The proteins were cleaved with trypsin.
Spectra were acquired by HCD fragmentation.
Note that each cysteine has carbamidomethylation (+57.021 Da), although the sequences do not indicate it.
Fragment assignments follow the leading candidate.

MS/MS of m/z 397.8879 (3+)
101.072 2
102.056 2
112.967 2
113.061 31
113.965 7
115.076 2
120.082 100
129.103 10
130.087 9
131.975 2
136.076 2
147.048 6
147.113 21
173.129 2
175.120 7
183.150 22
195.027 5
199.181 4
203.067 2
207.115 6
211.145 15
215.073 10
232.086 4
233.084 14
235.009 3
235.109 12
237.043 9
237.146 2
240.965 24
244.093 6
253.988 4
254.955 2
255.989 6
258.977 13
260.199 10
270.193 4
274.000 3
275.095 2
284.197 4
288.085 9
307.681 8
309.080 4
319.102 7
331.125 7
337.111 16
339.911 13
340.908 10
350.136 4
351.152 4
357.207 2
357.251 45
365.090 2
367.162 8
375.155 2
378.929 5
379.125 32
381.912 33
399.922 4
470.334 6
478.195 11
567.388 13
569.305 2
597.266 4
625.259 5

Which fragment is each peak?
101.07 imm(Q), 120.08 imm(F), 129.10 y1-18, 130.09 y1-17, 147.11 y1, 207.12 a2, 235.11 b2, 260.20 y2, 284.20 y5^2, 331.13 SDQ internal, 350.14 b3, 357.25 y3, 470.33 y4, 478.20 b4, 567.39 y5, 597.27 a5, 625.26 b5

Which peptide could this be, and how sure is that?
FSDQFPLPLK, 99%

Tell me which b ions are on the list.
b2, b3, b4 and b5.